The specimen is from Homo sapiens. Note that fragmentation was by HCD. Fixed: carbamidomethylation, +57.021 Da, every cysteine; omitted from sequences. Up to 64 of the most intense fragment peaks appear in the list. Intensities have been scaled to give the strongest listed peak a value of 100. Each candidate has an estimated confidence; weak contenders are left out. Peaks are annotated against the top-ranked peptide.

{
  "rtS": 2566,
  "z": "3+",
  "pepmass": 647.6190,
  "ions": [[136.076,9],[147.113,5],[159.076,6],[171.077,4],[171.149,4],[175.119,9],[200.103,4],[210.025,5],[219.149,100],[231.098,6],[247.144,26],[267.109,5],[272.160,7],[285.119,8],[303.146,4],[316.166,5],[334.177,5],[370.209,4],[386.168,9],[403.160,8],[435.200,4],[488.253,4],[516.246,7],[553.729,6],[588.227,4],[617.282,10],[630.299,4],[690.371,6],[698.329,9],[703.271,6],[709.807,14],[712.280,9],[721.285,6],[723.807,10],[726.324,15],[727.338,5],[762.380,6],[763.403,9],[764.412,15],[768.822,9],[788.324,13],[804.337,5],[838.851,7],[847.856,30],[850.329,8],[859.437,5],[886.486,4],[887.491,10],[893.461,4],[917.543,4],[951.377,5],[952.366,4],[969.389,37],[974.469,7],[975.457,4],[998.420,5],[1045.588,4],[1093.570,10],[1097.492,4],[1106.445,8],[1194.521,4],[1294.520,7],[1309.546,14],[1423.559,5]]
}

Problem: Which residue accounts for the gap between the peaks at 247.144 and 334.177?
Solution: A gap of 87.033 fits serine (S), residue mass 87.032.

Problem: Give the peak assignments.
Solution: y3 at 386.168, y8 at 969.389, y9 at 1106.445, y9²⁺ at 553.729, y11 at 1294.520, y12 at 1423.559, y12²⁺ at 712.280, y13²⁺ at 768.822, y14²⁺ at 804.337, y15²⁺ at 847.856, b2 at 247.144, b3 at 334.177, y2-H2O at 231.098, y8-H2O at 951.377, y8-NH3 at 952.366, y12-H2O²⁺ at 703.271, y15-H2O²⁺ at 838.851, b3-H2O at 316.166, a2 at 219.149, internal SA at 159.076, internal HE at 267.109, internal SAI at 272.160, internal PNQEDH at 721.285

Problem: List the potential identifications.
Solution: FVSAIEGMHPNQEDHET, 0.99

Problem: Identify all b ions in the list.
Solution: b2 and b3.

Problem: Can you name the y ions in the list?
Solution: y3, y8, y9, y11, y12, y13, y14 and y15.